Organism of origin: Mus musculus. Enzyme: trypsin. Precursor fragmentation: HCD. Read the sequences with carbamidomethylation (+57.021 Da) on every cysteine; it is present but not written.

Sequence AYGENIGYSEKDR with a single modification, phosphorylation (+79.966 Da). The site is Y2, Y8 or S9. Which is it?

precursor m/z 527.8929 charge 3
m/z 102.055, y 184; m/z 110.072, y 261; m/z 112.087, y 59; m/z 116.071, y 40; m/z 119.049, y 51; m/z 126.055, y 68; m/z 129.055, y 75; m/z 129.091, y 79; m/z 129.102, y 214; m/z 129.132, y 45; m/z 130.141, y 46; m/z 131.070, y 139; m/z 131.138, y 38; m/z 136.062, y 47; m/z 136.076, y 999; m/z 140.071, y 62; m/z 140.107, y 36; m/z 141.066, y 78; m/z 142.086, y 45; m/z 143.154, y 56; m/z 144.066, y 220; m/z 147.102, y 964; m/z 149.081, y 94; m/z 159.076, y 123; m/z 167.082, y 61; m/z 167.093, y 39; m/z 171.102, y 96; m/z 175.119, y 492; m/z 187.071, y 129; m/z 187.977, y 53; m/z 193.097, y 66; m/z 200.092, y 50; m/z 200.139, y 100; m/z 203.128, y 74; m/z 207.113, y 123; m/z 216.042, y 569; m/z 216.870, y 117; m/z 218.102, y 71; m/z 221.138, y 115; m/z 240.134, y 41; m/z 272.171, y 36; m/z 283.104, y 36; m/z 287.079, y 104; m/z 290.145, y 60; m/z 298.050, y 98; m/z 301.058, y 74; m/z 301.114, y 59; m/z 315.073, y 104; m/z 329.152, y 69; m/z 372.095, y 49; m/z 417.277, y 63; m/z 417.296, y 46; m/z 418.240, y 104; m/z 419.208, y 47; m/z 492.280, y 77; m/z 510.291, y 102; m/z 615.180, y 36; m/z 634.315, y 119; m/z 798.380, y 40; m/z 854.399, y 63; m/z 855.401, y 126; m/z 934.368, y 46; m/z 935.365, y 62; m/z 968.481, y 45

The modification must be on Y2, not on Y8, to fit b_2 at 315.073, b_3 at 372.095 and y_7 at 854.399. It is Y2, and not S9, that fits b_2 at 315.073, y_5 at 634.315 and y_7 at 854.399. Assigned site Y2: AY(+79.97)GENIGYSEKDR.

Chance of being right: 98%
Matched peaks: 175.119 y_1 | 290.145 y_2 | 418.240 y_3 | 634.315 y_5 | 854.399 y_7 | 315.073 b_2 | 372.095 b_3 | 615.180 b_5 | 287.079 a_2 | 283.104 int. GEN-H2O | 301.114 int. GEN | 102.055 immonium E | 112.087 immonium R-NH3 | 136.076 immonium Y | 216.042 immonium Y(ph)